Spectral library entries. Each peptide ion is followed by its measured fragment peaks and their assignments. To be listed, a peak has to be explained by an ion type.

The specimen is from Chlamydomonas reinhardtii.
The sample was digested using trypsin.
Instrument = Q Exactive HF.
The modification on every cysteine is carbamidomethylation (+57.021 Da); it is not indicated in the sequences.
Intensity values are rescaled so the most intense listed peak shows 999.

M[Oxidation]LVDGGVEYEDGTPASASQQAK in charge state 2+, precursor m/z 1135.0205
233.132 79 a(2)
261.128 67 b(2)
296.197 18 b(3)-CH4SO
328.195 13 y(3)-H2O
344.156 11 int SQQ
346.208 22 y(3)
360.196 145 b(3)
415.192 23 int ASQQ
457.243 28 y(4)-NH3
474.266 51 y(4)
561.297 170 y(5)
589.264 44 b(6)
624.335 27 b(7)-CH4SO
632.337 149 y(6)
688.338 40 b(7)
719.372 212 y(7)
817.382 46 b(8)
887.460 999 y(9)
988.505 82 y(10)
1045.524 840 y(11)
1160.553 607 y(12)
1289.585 569 y(13)
1452.644 188 y(14)
Confidence: firm